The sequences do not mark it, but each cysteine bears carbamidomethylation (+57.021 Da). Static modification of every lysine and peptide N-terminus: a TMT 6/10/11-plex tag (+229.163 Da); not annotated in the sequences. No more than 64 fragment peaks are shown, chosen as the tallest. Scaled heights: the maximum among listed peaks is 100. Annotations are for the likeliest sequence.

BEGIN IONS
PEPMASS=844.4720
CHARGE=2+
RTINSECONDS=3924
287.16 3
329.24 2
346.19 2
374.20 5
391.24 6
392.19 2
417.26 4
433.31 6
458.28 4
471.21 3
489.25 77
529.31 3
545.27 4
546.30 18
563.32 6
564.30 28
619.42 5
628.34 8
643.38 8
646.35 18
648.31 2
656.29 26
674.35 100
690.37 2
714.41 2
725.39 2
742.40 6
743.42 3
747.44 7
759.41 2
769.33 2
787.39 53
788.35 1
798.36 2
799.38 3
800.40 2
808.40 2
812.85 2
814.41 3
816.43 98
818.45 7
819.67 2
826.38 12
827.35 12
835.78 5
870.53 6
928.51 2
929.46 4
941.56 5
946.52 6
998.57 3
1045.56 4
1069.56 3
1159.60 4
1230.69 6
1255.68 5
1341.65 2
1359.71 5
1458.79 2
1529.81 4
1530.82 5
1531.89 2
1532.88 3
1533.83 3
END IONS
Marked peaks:
433.31 → y2 +GK
619.42 → y4 +GE
690.37 → y5 +A
747.44 → y6 +G
374.20 → y6(2+)
818.45 → y7 +A
946.52 → y8 +Q
1045.56 → y9 +V
1159.60 → y10 +N
1230.69 → y11 +A
1359.71 → y12 +E
329.24 → b1 +V
458.28 → b2 +E
529.31 → b3 +A
643.38 → b4 +N
742.40 → b5 +V
870.53 → b6 +Q
941.56 → b7 +A
998.57 → b8 +G
1069.56 → b9 +A
1255.68 → b11 +GE
545.27 → y3-17
928.51 → y8-18
929.46 → y8-17
1341.65 → y12-18
725.39 → b5-17
714.41 → a5
743.42 → b5+i
Top hit: VEANVQAGAGEGK, strong, 90%
Modifications: only the fixed ones; Mass error: -0.7 ppm; Backbone bonds with an ion: 10 of 12; Protein: AHNAK nucleoprotein (Ahnak, E9Q616); Observed mass: 1686.929 Da

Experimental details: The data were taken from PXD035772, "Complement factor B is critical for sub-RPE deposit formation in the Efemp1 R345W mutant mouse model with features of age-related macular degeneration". Sample from Mus musculus. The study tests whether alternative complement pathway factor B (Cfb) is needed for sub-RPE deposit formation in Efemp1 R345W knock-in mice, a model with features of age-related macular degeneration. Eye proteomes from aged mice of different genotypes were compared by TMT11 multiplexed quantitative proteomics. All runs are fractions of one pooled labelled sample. The proteins underwent trypsin digestion. These are CID spectra acquired on Orbitrap Fusion Lumos. Fragments were measured at unit resolution, so match them within 0.5 m/z.